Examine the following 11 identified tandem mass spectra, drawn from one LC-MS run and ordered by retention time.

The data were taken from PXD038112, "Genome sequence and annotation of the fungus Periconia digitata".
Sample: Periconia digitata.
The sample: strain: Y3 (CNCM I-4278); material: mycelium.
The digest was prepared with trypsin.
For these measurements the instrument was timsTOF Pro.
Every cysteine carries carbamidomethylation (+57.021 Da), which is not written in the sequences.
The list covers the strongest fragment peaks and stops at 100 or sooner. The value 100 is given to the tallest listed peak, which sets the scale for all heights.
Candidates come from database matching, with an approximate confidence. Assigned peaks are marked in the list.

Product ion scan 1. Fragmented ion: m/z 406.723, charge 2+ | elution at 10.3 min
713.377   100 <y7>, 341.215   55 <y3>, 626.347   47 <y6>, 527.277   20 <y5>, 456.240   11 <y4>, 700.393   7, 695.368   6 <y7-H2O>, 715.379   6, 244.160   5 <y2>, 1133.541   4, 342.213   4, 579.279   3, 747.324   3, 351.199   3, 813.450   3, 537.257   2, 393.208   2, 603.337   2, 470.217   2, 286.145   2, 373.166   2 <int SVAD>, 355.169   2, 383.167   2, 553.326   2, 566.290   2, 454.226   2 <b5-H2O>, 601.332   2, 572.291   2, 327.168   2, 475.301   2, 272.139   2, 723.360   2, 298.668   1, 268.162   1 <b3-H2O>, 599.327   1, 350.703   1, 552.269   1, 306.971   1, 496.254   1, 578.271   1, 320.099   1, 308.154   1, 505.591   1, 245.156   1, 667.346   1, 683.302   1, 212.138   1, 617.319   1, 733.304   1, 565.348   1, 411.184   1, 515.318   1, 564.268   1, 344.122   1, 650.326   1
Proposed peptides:
1. VSVADPPK 99%
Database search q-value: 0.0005
Protein: RRM domain-containing protein (PDIGIT_LOCUS14108, A0A9W4UUE4)
Residues whose order the peaks leave open: P7-K8

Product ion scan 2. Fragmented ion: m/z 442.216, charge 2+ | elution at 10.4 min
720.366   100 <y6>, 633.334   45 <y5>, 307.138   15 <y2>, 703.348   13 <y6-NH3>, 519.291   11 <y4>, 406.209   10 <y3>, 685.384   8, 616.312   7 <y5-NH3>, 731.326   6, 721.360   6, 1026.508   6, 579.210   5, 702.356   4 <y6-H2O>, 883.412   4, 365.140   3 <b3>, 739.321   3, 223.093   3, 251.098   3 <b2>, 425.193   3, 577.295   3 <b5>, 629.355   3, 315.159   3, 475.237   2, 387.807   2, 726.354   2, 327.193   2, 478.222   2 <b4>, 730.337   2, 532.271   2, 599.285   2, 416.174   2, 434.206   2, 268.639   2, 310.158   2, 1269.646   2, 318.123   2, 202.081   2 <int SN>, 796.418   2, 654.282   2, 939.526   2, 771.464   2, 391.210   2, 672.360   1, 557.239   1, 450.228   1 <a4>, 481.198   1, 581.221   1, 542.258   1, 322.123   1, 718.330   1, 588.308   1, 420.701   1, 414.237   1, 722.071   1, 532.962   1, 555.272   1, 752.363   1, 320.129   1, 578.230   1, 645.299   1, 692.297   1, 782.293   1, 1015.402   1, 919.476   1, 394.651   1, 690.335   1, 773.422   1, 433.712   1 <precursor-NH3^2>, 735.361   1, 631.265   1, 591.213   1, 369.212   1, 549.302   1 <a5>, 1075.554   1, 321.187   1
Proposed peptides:
1. YSNLVCK 99%
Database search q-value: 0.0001
Protein: 40S ribosomal protein S18 (PDIGIT_LOCUS9665, A0A9W4XWT8)
Residues whose order the peaks leave open: C6-K7

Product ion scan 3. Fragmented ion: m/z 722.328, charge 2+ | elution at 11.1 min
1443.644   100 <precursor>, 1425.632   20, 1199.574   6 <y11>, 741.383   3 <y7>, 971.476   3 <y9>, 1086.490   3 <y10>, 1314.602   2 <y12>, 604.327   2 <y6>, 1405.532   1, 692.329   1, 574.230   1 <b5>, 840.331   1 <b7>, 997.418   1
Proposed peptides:
1. EDLDTEHGVETAK 90%
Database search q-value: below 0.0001
Protein: Uncharacterized protein (PDIGIT_LOCUS3217, A0A9W4U7C4)
Residues whose order the peaks leave open: G8-K13

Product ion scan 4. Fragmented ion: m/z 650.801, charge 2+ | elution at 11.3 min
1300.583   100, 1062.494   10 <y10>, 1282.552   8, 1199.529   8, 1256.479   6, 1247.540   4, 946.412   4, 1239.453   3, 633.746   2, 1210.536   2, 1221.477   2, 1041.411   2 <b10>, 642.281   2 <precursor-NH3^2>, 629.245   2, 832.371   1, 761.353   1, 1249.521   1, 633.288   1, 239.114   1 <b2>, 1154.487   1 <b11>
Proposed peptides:
1. THGEDEVTDGLK 90%
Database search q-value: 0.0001
Protein: non-specific serine/threonine protein kinase (PDIGIT_LOCUS1161, A0A9W4U5P3)
Residues whose order the peaks leave open: T1-H2, G3-G10

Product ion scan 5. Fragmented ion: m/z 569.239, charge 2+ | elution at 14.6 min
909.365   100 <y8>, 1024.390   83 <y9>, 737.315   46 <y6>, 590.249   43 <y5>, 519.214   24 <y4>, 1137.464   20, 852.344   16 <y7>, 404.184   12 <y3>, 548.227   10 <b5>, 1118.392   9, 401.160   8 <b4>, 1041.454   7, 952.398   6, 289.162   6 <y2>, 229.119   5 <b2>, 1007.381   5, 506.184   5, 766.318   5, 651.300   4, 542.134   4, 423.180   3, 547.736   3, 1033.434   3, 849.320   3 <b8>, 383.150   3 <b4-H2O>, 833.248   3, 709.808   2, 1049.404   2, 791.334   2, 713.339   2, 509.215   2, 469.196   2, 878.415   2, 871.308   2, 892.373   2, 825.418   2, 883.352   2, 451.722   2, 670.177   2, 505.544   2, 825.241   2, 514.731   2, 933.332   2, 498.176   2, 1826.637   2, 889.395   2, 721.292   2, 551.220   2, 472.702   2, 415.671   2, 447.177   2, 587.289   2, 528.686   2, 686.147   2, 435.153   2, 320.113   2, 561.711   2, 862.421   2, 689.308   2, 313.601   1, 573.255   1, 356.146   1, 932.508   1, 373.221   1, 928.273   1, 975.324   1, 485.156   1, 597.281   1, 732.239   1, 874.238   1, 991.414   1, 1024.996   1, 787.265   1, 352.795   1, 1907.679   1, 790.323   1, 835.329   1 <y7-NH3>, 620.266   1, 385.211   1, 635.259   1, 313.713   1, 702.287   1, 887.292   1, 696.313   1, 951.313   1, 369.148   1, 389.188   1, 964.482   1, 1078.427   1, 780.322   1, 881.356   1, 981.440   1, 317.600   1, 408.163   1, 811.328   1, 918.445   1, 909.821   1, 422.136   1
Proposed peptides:
1. IDGDFADDNR 99%
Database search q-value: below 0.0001
Protein: dipeptidyl-peptidase IV (PDIGIT_LOCUS2149, A0A9W4XEP5)
Residues whose order the peaks leave open: N9-R10

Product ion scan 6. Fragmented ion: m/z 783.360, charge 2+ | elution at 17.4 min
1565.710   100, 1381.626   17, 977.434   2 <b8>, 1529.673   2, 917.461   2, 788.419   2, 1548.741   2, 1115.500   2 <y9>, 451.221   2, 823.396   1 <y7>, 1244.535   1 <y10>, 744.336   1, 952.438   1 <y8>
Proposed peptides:
1. AIHEYEYADEGLR 99%
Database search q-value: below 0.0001
Protein: SH3 domain signaling protein (PDIGIT_LOCUS10426, A0A9W4UJW2)
Residues whose order the peaks leave open: A1-H3, Y7-A8, D9-R13

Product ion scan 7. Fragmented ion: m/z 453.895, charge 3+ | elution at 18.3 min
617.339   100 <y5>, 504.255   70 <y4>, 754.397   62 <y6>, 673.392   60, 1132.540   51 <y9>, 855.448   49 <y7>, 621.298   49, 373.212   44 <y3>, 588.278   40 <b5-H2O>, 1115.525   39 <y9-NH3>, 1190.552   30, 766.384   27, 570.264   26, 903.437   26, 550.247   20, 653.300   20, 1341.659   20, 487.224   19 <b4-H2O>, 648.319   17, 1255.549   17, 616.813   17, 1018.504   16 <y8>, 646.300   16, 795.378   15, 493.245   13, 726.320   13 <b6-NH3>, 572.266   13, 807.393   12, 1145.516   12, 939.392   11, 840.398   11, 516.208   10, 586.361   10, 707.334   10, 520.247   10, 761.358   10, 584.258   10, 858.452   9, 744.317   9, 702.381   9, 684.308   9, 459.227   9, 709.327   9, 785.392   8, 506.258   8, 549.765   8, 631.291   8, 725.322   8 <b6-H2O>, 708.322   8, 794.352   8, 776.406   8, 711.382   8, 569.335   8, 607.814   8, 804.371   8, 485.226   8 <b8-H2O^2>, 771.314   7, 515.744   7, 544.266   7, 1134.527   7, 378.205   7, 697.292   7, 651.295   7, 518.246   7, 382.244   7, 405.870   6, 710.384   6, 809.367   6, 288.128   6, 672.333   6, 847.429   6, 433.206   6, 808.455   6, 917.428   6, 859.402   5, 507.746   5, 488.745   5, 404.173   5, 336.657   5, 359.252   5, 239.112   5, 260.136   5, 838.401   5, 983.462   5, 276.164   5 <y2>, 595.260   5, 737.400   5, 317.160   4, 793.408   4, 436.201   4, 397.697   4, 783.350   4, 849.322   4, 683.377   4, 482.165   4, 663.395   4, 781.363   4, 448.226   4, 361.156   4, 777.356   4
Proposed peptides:
1. QVNYTHLMPTR 99%
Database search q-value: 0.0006
Protein: KOW domain-containing protein (PDIGIT_LOCUS8502, A0A9W4XS05)
Residues whose order the peaks leave open: Q1-V2, T10-R11

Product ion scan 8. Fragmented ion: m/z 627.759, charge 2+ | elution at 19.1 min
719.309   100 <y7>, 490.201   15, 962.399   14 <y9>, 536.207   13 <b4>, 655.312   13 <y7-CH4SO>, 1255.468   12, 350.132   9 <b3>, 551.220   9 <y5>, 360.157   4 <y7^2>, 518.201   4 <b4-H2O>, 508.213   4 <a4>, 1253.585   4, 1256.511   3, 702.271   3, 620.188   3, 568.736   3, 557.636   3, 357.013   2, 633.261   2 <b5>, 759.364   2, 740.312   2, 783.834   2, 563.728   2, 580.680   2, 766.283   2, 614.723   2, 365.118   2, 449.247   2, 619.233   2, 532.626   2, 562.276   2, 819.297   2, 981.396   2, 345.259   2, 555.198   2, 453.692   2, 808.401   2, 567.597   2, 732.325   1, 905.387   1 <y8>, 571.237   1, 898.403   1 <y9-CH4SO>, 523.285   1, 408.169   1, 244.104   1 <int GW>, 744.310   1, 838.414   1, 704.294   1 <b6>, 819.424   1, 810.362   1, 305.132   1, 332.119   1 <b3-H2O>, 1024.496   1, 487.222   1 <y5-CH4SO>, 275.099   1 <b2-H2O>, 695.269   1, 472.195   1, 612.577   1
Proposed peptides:
1. EYGWPAGM(ox)GDR 99%
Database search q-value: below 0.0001
Protein: Thioredoxin peroxidase (PDIGIT_LOCUS1336, A0A9W4XE21)
Residues whose order the peaks leave open: E1-Y2, G7-R11

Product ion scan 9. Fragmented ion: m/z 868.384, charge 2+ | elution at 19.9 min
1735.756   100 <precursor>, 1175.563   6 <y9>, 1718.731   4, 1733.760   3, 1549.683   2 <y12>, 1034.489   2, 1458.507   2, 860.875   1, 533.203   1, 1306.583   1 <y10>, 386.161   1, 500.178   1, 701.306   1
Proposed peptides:
1. WNEMPEEEKETWK 90%
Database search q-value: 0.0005
Protein: HMG box domain-containing protein (PDIGIT_LOCUS12421, A0A9W4UPV2)
Residues whose order the peaks leave open: N2-E3, P5-K13

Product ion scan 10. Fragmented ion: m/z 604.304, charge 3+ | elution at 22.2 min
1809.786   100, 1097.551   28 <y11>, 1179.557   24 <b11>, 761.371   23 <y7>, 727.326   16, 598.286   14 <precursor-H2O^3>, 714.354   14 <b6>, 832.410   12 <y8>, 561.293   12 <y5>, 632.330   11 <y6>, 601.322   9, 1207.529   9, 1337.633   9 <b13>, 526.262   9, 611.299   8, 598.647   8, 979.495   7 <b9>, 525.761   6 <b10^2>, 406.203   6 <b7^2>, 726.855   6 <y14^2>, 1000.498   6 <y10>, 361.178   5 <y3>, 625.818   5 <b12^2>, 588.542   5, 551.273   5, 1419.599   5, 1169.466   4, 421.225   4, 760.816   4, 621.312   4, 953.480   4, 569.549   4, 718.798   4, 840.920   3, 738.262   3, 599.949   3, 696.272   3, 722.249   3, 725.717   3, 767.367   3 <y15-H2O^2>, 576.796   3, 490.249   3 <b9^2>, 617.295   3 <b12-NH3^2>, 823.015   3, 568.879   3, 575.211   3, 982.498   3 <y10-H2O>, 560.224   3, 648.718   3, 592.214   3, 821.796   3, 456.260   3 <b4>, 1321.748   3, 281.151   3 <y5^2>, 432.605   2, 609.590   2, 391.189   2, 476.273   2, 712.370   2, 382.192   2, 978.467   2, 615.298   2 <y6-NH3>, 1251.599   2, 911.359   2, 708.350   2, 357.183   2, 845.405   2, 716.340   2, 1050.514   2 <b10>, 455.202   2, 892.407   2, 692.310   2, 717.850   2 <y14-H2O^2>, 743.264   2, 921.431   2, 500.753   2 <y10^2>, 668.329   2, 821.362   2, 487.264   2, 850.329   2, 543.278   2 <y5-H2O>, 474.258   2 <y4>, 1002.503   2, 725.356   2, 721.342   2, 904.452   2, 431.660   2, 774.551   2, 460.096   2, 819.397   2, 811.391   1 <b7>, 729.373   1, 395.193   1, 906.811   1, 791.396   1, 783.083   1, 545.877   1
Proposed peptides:
1. MKVPEEPPAAEASLADR 99%
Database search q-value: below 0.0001
Protein: AMP-activated protein kinase glycogen-binding domain-containing protein (PDIGIT_LOCUS15635, A0A9W4USU9)
Residues whose order the peaks leave open: M1-V3, P8-A9, A15-R17

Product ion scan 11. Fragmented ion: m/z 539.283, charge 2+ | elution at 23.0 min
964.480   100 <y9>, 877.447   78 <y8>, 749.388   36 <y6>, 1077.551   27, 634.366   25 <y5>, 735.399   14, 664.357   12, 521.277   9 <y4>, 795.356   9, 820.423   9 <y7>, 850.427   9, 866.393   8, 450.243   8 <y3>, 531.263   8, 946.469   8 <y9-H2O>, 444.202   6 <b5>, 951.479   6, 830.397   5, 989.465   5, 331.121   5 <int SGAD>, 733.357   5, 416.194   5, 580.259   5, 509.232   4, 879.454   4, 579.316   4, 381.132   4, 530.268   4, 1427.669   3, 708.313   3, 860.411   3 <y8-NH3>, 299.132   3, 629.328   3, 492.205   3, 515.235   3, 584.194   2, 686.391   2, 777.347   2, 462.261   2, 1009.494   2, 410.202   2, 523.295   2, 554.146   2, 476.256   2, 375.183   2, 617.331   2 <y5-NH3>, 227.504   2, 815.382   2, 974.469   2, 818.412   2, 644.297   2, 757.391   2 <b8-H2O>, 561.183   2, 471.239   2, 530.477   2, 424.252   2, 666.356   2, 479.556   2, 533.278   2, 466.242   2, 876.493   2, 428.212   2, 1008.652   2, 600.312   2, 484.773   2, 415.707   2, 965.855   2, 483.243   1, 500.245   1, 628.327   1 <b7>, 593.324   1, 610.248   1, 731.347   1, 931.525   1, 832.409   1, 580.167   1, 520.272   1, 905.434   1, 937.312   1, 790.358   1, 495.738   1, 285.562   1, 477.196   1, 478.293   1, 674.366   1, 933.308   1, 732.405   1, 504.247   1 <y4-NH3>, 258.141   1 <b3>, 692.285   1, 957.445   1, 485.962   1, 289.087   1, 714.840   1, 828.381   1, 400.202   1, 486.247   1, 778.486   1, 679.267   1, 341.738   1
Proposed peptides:
1. ISGADLAFQR 99%
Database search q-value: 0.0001
Protein: HRDC domain-containing protein (PDIGIT_LOCUS12038, A0A9W4XY21)
Residues whose order the peaks leave open: F8-R10